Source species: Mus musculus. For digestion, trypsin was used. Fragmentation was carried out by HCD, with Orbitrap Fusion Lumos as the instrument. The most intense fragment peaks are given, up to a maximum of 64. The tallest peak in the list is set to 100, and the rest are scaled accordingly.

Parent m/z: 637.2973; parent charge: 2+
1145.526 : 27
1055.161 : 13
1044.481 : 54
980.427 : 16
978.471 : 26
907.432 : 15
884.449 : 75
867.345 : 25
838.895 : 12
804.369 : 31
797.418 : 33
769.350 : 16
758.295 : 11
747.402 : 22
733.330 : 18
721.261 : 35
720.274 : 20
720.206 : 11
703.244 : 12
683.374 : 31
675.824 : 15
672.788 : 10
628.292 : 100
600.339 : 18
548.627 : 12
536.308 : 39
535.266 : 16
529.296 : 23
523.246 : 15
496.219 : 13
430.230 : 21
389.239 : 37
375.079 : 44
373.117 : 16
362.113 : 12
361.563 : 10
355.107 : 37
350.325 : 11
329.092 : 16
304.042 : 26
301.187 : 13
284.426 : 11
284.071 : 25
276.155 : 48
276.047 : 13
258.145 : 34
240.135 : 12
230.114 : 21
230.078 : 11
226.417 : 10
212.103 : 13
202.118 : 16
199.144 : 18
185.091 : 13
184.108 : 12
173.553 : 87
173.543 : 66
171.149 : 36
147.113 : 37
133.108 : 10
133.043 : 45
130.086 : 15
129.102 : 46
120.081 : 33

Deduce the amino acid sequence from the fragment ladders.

The neutral mass calculated from the precursor m/z 637.2973 and charge 2+ is 1272.580 Da.

y ions in order from the C-terminus, measured from water plus a proton (19.018):
y1 147.113: +128.095 = K
y2 276.155: +129.042 = E
y3 389.239: +113.084 = L/I
y4 536.308: +147.069 = F
y5 683.374: +147.066 = F
y6 797.418: +114.044 = N
y7 884.449: +87.031 = S
y8 1044.481: +160.032 = C(+57.02)
y9 1145.526: +101.045 = T
Remainder from the last y ion to MH+: 128.06 = Q

The match is QTC(+57.02)SNFFIEK (calculated mass 1272.581 Da). The steps do not tell L from I, so the letters chosen there are not shown by the ladders.

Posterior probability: 99%
Peak labels:
* 628.292 = p-H2O++
* 884.449 = y7
* 1044.481 = y8
* 276.155 = y2
* 129.102 = y1-H2O
* 133.043 = immonium C(cam)
* 536.308 = y4
* 147.113 = y1
* 389.239 = y3
* 721.261 = b6-NH3
* 258.145 = y2-H2O
* 797.418 = y6
* 120.081 = immonium F
* 683.374 = y5
* 1145.526 = y9
* 867.345 = b7-H2O
* 230.114 = b2
* 720.274 = b6-H2O
* 373.117 = b3-NH3
* 202.118 = a2
* 980.427 = b8-H2O
* 130.086 = y1-NH3
* 212.103 = b2-H2O
* 496.219 = int SNFF
* 362.113 = int C(+57.02)SN